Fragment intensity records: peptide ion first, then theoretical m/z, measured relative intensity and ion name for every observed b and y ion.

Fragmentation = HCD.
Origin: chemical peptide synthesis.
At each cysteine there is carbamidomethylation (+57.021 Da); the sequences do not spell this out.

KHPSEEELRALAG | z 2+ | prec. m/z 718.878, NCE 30
266.161 / 32 <b2>,
363.214 / 1 <b3>,
487.299 / 1 <y5>,
586.301 / 8 <y11++>,
600.383 / 4 <y6>,
654.831 / 26 <y12++>,
681.362 / 2 <b12++>,
729.425 / 2 <y7>,
837.374 / 1 <b7>,
858.468 / 3 <y8>,
987.511 / 3 <y9>,
1074.543 / 8 <y10>,
1171.595 / 100 <y11>,
1308.654 / 1 <y12>

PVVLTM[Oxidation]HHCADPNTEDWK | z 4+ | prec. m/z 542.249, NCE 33
147.113 / 45 <y1>,
197.128 / 78 <b2>,
296.197 / 36 <b3>,
333.192 / 97 <y2>,
409.281 / 5 <b4>,
426.530 / 43 <b11+++>,
445.206 / 12 <y7++>,
448.219 / 29 <y3>,
577.262 / 26 <y4>,
581.778 / 7 <b10++>,
639.292 / 100 <b11++>,
678.309 / 47 <y5>,
792.352 / 23 <y6>

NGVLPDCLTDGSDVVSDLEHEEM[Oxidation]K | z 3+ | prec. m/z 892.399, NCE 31
147.113 / 7 <y1>,
172.072 / 32 <b2>,
212.099 / 6 <y3++>,
271.140 / 100 <b3>,
294.148 / 5 <y2>,
384.224 / 6 <b4>,
423.191 / 3 <y3>,
552.233 / 5 <y4>,
567.243 / 2 <y9++>,
616.777 / 2 <y10++>,
689.292 / 11 <y5>,
818.335 / 5 <y6>,
853.365 / 2 <y15++>,
903.889 / 4 <y16++>,
931.419 / 5 <y7>,
960.431 / 1 <y17++>,
1040.446 / 3 <y18++>,
1046.446 / 4 <y8>,
1097.959 / 2 <y19++>,
1133.478 / 13 <y9>,
1146.486 / 15 <y20++>,
1203.028 / 3 <y21++>,
1232.546 / 9 <y10>,
1331.615 / 4 <y11>,
1590.695 / 5 <y14>,
1705.722 / 3 <y15>,
1806.770 / 4 <y16>

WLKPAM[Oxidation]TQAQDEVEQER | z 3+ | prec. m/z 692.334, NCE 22
175.119 / 13 <y1>,
281.135 / 1 <y4++>,
300.171 / 47 <b2>,
304.162 / 17 <y2>,
330.669 / 4 <y5++>,
372.199 / 6 <b6++>,
395.190 / 1 <y6++>,
422.723 / 13 <b7++>,
428.266 / 20 <b3>,
432.220 / 31 <y3>,
452.704 / 6 <y7++>,
486.752 / 46 <b8++>,
516.733 / 30 <y8++>,
522.271 / 48 <b9++>,
552.252 / 29 <y9++>,
561.263 / 81 <y4>,
586.300 / 40 <b10++>,
596.355 / 4 <b5>,
616.281 / 14 <y10++>,
643.814 / 40 <b11++>,
660.331 / 60 <y5>,
666.805 / 15 <y11++>,
708.335 / 26 <b12++>,
740.323 / 3 <y12++>,
743.391 / 16 <b6>,
757.869 / 14 <b13++>,
789.374 / 41 <y6>,
822.390 / 8 <b14++>,
824.368 / 52 <y14++>,
844.439 / 13 <b7>,
886.420 / 9 <b15++>,
888.415 / 48 <y15++>,
904.401 / 100 <y7>,
944.957 / 10 <y16++>,
950.941 / 5 <b16++>,
972.497 / 17 <b8>,
1032.459 / 50 <y8>,
1043.534 / 21 <b9>,
1103.496 / 47 <y9>,
1171.593 / 3 <b10>,
1231.555 / 2 <y10>,
1286.620 / 2 <b11>,
1332.603 / 1 <y11>,
1415.662 / 1 <b12>

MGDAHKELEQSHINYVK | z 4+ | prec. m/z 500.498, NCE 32
147.113 / 26 <y1>,
189.069 / 2 <b2>,
246.181 / 7 <y2>,
304.096 / 2 <b3>,
387.219 / 9 <y6++>,
409.245 / 2 <y3>,
430.735 / 5 <y7++>,
494.764 / 3 <y8++>,
496.600 / 4 <y12+++>,
523.287 / 12 <y4>,
530.916 / 5 <b14+++>,
542.286 / 15 <y13+++>,
559.285 / 4 <y9++>,
565.965 / 26 <y14+++>,
604.308 / 11 <y15+++>,
615.828 / 5 <y10++>,
618.293 / 2 <b16+++>,
623.315 / 100 <y16+++>,
636.372 / 16 <y5>,
680.349 / 10 <y11++>,
682.307 / 4 <b12++>,
744.396 / 20 <y12++>,
773.430 / 8 <y6>,
795.870 / 5 <b14++>,
860.462 / 10 <y7>,
988.521 / 4 <y8>

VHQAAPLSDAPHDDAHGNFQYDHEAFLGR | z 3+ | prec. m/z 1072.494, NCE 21
237.135 / 58 <b2>,
365.193 / 25 <b3>,
436.230 / 21 <b4>,
507.267 / 100 <b5>,
829.432 / 19 <y7>,
881.408 / 13 <y15++>,
1054.980 / 14 <b20++>,
1113.491 / 18 <y19++>,
1149.010 / 35 <y20++>,
1250.039 / 12 <y22++>,
1355.107 / 84 <y24++>,
1390.626 / 18 <y25++>,
1490.174 / 24 <y27++>

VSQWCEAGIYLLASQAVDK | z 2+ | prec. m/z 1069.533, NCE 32
147.113 / 9 <y1>,
187.108 / 3 <b2>,
262.140 / 27 <y2>,
315.166 / 21 <b3>,
361.208 / 17 <y3>,
432.245 / 30 <y4>,
501.246 / 21 <b4>,
560.304 / 19 <y5>,
647.336 / 70 <y6>,
661.276 / 10 <b5>,
718.373 / 68 <y7>,
790.319 / 3 <b6>,
831.457 / 48 <y8>,
861.356 / 4 <b7>,
918.377 / 12 <b8>,
944.541 / 41 <y9>,
1031.462 / 4 <b9>,
1107.604 / 100 <y10>,
1220.688 / 14 <y11>,
1277.710 / 72 <y12>,
1348.747 / 52 <y13>,
1477.790 / 34 <y14>,
1637.820 / 34 <y15>,
1823.900 / 11 <y16>

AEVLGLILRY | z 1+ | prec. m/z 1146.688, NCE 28
470.261 / 12 <b5>,
583.345 / 44 <b6>,
696.429 / 34 <b7>,
809.513 / 13 <b8>,
946.608 / 100 <y8>,
965.614 / 40 <b9>

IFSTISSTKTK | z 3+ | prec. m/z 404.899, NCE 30
147.113 / 13 <y1>,
248.160 / 10 <y2>,
261.160 / 12 <b2>,
282.671 / 2 <y5++>,
326.187 / 4 <y6++>,
348.192 / 2 <b3>,
376.255 / 9 <y3>,
382.729 / 8 <y7++>,
433.253 / 5 <y8++>,
476.769 / 12 <y9++>,
477.303 / 8 <y4>,
550.303 / 5 <y10++>,
564.335 / 25 <y5>,
651.367 / 100 <y6>,
764.451 / 38 <y7>,
865.499 / 14 <y8>,
952.531 / 11 <y9>